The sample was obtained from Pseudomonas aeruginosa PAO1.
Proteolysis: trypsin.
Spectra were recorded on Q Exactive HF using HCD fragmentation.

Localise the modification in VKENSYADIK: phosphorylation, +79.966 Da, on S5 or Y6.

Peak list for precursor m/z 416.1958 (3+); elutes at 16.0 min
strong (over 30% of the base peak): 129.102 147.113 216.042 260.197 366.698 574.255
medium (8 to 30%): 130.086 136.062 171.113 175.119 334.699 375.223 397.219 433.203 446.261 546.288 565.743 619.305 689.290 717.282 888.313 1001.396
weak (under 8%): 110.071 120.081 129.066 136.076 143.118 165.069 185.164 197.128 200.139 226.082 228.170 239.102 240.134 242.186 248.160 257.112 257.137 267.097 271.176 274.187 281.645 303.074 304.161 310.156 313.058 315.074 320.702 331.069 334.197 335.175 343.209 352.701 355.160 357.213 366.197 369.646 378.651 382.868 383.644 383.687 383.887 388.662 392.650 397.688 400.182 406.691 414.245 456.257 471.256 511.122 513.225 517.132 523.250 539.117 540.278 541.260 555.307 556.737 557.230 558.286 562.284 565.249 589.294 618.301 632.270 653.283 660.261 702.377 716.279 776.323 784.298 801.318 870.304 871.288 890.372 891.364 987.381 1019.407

When tested against b5 at 558.286 and y5 at 689.290, the placement at Y6 holds and the placement at S5 does not. It is on Y6, making the peptide VKENSY(+79.97)ADIK.

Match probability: 0.99
Peak labels:
129.102  y1-H2O
260.197  y2
574.255  y9^2
147.113  y1
216.042  Imm-Y(ph)
446.261  y4
130.086  y1-NH3
689.290  y5
565.743  y9-NH3^2
375.223  y3
1001.396  y8-H2O
776.323  y6
558.286  b5
136.076  Imm-Y
890.372  y7
517.132  int SY(+79.97)AD
565.249  y9-H2O^2
242.186  y2-H2O
228.170  b2
1019.407  y8
388.662  y6^2
540.278  b5-H2O
801.318  b6
357.213  b3
471.256  b4
392.650  b6-NH3^2
987.381  b8
541.260  b5-NH3
784.298  b6-NH3